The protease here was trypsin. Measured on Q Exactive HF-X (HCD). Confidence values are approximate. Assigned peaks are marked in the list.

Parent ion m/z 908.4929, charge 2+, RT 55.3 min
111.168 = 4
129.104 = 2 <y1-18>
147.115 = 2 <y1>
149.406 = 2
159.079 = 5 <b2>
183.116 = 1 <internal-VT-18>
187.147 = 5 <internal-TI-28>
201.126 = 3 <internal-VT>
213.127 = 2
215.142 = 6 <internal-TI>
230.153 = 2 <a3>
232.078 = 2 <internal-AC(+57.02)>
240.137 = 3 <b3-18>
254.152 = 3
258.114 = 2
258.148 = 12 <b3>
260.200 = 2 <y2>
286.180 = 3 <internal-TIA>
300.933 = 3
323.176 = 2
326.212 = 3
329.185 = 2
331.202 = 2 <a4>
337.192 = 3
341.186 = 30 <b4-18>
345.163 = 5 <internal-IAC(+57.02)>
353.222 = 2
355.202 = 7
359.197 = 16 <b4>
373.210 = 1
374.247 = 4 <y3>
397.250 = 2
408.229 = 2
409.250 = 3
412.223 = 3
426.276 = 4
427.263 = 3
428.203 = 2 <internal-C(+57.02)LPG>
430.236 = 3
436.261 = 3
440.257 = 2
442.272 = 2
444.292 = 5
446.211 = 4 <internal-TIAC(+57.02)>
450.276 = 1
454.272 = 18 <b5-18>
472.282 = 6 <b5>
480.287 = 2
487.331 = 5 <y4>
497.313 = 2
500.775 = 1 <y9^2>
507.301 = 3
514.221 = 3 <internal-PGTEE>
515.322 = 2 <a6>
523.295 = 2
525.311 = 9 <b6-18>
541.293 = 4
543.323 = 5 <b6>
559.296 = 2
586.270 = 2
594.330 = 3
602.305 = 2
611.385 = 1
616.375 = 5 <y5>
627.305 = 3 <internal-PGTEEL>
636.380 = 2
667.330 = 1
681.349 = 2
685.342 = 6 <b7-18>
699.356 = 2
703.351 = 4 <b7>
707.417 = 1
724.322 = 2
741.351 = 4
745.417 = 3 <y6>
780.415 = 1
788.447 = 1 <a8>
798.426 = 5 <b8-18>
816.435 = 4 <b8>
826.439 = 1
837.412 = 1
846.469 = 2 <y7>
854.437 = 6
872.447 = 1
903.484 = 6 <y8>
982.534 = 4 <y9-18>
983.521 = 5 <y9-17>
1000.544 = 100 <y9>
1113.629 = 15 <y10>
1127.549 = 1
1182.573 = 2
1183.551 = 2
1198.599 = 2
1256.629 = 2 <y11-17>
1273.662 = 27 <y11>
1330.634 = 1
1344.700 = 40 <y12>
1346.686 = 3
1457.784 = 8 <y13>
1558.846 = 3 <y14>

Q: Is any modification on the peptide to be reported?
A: Yes, as follows: carbamidomethylation on C7.

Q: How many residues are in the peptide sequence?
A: 17 amino acid residues.

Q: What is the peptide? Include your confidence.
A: TGVTIAC(+57.02)LPGTEELNLK
P(correct): 99%

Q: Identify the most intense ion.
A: mz=1000.544; ion=y9; description=the last 9 residues (PGTEELNLK), charge 1+

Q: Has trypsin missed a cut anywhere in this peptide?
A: No, none.

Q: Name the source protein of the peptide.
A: Cys-tRNA(Pro)/Cys-tRNA(Cys) deacylase (ybaK, A0AAW9K1J4, Carnobacterium maltaromaticum), residues 61 to 77.